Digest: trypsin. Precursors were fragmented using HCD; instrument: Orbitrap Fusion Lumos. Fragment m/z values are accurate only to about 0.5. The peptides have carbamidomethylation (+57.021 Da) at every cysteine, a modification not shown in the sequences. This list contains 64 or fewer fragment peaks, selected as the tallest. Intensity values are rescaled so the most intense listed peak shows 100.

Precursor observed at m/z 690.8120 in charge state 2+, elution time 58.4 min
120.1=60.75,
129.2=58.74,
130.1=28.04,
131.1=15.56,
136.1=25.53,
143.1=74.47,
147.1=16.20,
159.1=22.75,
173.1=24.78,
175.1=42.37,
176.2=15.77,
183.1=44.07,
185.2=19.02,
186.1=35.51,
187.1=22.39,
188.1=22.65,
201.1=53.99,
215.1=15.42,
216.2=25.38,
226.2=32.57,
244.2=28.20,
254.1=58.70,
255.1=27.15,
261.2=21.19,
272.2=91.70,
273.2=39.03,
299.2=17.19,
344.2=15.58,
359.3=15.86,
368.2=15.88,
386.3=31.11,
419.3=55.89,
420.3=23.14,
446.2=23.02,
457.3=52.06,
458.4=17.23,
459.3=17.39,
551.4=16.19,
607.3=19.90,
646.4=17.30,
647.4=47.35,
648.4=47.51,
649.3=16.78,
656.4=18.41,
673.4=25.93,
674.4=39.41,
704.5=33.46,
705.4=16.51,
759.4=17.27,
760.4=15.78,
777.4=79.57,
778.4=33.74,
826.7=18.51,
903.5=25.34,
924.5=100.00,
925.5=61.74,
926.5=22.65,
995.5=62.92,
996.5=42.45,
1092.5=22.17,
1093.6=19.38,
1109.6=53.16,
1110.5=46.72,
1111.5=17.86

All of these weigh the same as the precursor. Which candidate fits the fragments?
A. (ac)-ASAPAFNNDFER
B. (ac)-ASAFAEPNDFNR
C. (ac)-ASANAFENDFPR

C, namely (ac)-ASANAFENDFPR. Matching b and y ions: 4 for A, 8 for B and 11 for C.

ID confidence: high
Interpreted peaks: 924.5 is y(7)+, 272.2 is y(2)+ or b(3)+, 777.4 is y(6)+, 995.5 is y(8)+, 925.5 is y(7)+ M+1, 120.1 is imm F, 254.1 is b(3)-H2O+ or y(2)-H2O+, 419.3 is y(3)+, 201.1 is b(2)+, 1109.6 is y(9)+, 457.3 is b(5)+, 648.4 is y(5)+, 1110.5 is y(9)+ M+1, 183.1 is b(2)-H2O+, 996.5 is y(8)+ M+1, 175.1 is y(1)+, 778.4 is y(6)+ M+1, 386.3 is b(4)+, 244.2 is a(3)+, 173.1 is a(2)+, 1092.5 is y(9)-NH3+ or b(10)-NH3+, 759.4 is y(6)-H2O+, 458.4 is b(5)+ M+1, 649.3 is y(5)+ M+1, 368.2 is b(4)-H2O+